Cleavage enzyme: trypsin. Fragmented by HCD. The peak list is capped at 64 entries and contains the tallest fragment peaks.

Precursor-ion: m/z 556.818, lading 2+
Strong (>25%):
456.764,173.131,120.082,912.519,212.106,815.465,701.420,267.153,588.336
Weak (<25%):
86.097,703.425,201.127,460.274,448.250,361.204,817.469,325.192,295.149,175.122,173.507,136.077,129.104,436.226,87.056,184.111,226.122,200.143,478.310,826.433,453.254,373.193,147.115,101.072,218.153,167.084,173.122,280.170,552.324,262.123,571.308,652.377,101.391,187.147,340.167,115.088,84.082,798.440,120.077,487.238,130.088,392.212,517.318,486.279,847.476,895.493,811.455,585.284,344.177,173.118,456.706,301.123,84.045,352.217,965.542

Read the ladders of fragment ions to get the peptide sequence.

The precursor at m/z 556.818, charge 2+, has a neutral mass of 1111.621 Da.

y fragments, read from the C-terminus, starting with one water and one proton (19.018):
y1 175.122: +156.104 = R
y2 361.204: +186.082 = W
y3 460.274: +99.070 = V
y4 588.336: +128.062 = Q
y5 701.420: +113.084 = L/I
y6 815.465: +114.045 = N
y7 912.519: +97.054 = P
The whole peptide (MH+) lies 200.11 above the last y ion, matching a gap (could be L/I + S, or T + V, in either order)

These singly charged ions give only part of the sequence: <gap 200.11>PNLQVWR. I and L are not distinguished.

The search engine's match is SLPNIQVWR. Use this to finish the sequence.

200.11 = SL (calculated 200.116)
Peptide mass: 1111.614 Da (calculated).

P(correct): 99%
Peaks accounted for: 84.045 Q-NH3 immonium | 86.097 L/I immonium | 87.056 N immonium | 101.072 Q immonium | 173.131 a2 | 175.122 y1 | 184.111 internal PN-CO | 201.127 b2 | 212.106 internal PN | 280.170 b3-H2O | 325.192 internal LPN | 344.177 y2-NH3 | 361.204 y2 | 448.250 y7-NH3++ | 453.254 internal PNIQ | 456.764 y7++ | 460.274 y3 | 552.324 internal PNIQV | 571.308 y4-NH3 | 588.336 y4 | 701.420 y5 | 798.440 y6-NH3 | 815.465 y6 | 895.493 y7-NH3 | 912.519 y7